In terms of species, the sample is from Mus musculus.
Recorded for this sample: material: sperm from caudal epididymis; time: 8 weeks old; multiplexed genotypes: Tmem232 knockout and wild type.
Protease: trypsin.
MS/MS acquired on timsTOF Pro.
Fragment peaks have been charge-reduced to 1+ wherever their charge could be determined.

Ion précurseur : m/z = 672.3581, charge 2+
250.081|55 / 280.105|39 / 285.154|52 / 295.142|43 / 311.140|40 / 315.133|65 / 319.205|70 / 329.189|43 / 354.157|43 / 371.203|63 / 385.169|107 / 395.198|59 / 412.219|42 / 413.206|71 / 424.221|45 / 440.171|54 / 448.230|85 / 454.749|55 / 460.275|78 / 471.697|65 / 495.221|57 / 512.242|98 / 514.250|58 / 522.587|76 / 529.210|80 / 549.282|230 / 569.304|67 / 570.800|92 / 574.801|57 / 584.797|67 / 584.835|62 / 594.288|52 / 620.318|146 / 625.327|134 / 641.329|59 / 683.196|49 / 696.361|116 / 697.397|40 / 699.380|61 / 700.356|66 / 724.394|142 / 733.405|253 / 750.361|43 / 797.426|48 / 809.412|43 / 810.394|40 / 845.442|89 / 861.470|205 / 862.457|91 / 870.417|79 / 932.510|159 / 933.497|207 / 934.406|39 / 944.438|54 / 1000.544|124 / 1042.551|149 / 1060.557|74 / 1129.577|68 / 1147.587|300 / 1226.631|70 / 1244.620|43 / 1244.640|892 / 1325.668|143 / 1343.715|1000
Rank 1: VPSQAQLATETAK (confidence 99%)
Mods: none | Backbone bonds with an ion: 9 of 12 | From protein: IQ domain-containing protein N (Iqcn, A0A1D5RMD1) | Protein positions: 798-810 | Order not shown by the fragments: E10-K13
Marked peaks:
250.081|55 <?> / 280.105|39 <?> / 285.154|52 <?> / 295.142|43 <?> / 311.140|40 <?> / 315.133|65 <?> / 319.205|70 <?> / 329.189|43 <?> / 354.157|43 <?> / 371.203|63 <?> / 385.169|107 <?> / 395.198|59 <?> / 412.219|42 <b4> / 413.206|71 <?> / 424.221|45 <?> / 440.171|54 <?> / 448.230|85 <y4> / 454.749|55 <?> / 460.275|78 <?> / 471.697|65 <?> / 495.221|57 <?> / 512.242|98 <int PSQAQ> / 514.250|58 <?> / 522.587|76 <?> / 529.210|80 <?> / 549.282|230 <y5> / 569.304|67 <?> / 570.800|92 <?> / 574.801|57 <?> / 584.797|67 <?> / 584.835|62 <?> / 594.288|52 <b6-NH3> / 620.318|146 <y6> / 625.327|134 <int PSQAQL> / 641.329|59 <?> / 683.196|49 <?> / 696.361|116 <?> / 697.397|40 <?> / 699.380|61 <?> / 700.356|66 <?> / 724.394|142 <b7> / 733.405|253 <y7> / 750.361|43 <?> / 797.426|48 <?> / 809.412|43 <?> / 810.394|40 <?> / 845.442|89 <?> / 861.470|205 <y8> / 862.457|91 <?> / 870.417|79 <?> / 932.510|159 <y9> / 933.497|207 <?> / 934.406|39 <?> / 944.438|54 <?> / 1000.544|124 <?> / 1042.551|149 <y10-H2O> / 1060.557|74 <y10> / 1129.577|68 <y11-H2O> / 1147.587|300 <y11> / 1226.631|70 <y12-H2O> / 1244.620|43 <?> / 1244.640|892 <y12> / 1325.668|143 <?> / 1343.715|1000 <prec>